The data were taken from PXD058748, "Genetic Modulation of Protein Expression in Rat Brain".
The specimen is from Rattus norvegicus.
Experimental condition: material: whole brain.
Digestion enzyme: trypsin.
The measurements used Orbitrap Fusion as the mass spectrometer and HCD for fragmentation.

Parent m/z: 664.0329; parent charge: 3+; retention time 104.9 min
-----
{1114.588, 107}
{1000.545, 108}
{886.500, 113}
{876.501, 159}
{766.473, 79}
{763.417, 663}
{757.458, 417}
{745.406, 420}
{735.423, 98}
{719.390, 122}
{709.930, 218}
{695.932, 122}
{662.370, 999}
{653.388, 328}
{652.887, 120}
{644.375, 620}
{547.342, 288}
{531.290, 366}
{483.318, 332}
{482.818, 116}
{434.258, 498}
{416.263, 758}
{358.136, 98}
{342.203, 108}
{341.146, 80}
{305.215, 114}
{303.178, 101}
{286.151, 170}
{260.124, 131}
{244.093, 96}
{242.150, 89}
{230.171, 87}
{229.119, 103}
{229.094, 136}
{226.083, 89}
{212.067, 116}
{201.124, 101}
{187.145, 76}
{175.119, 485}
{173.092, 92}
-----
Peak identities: 175.119 = y1+; 201.124 = internal LD-CO; 226.083 = internal NE-H2O; 229.094 = internal NN; 229.119 = internal LD; 242.150 = internal LQ; 244.093 = internal NE; 286.151 = y2-NH3+; 303.178 = y2+; 305.215 = intact tag; 342.203 = internal IID; 358.136 = internal NNE; 416.263 = y3+; 434.258 = b1+; 531.290 = y4+; 547.342 = b2+; 644.375 = y5+; 662.370 = b3+; 735.423 = a4+; 745.406 = b4-H2O+; 757.458 = y6+; 763.417 = b4+; 876.501 = b5+; 886.500 = y7+; 1000.545 = y8+; 1114.588 = y9+
Candidates, best first:
* (tmtpro)-ELDTLNNEIIDLQR (very strong)
Molecular formula: C79[13C]7H145N21[15N]2O30; Monoisotopic mass: 1989.0703 Da; Precursor error: +3.3 ppm; Bonds covered: 13 of 13; Neutral mass: 1989.077 Da; Order not fixed by the main ion series: none